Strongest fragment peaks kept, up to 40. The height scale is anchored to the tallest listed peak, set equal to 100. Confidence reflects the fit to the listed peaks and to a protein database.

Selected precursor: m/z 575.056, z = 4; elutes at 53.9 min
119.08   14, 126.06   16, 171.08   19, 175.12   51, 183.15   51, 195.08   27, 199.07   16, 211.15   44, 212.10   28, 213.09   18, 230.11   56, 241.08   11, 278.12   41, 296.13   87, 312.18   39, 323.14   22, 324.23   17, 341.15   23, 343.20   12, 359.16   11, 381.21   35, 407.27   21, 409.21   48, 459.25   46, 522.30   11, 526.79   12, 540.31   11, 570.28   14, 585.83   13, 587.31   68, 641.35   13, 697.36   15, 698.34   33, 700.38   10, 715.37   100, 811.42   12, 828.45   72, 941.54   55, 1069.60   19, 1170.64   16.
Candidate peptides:
- ESPLLTQETQTQLLQQFHR | 99%
Chemical formula: C100H161N29O33
Theoretical neutral mass: 2296.1812 Da
From protein: Matrix metalloproteinase-26 (MMP26, Q9NRE1)
Residues: 45-63
Stretches of unproven order: E1-L5, Q7-E8, T9-Q10
Ion assignments: 715.37 [y5], 296.13 [b3-H2O], 828.45 [y6], 587.31 [y4], 230.11 [int TQ], 941.54 [y7], 175.12 [y1], 183.15 [int PL-CO], 409.21 [b4-H2O], 459.25 [y3], 211.15 [int PL], 312.18 [y2], 698.34 [y5-NH3], 212.10 [int TQ-H2O], 341.15 [int TQE-H2O], 1069.60 [y8], 324.23 [int PLL], 199.07 [b2-H2O], 1170.64 [y9], 570.28 [y4-NH3], 641.35 [b6], 585.83 [y9++], 343.20 [int LTQ], 811.42 [y6-NH3], 526.79 [y8-NH3++], 359.16 [int TQE], 522.30 [b5-H2O], 540.31 [b5], 700.38 [y11++]

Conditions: The sample derives from Homo sapiens. Cleaved with trypsin. Fragmentation used: HCD.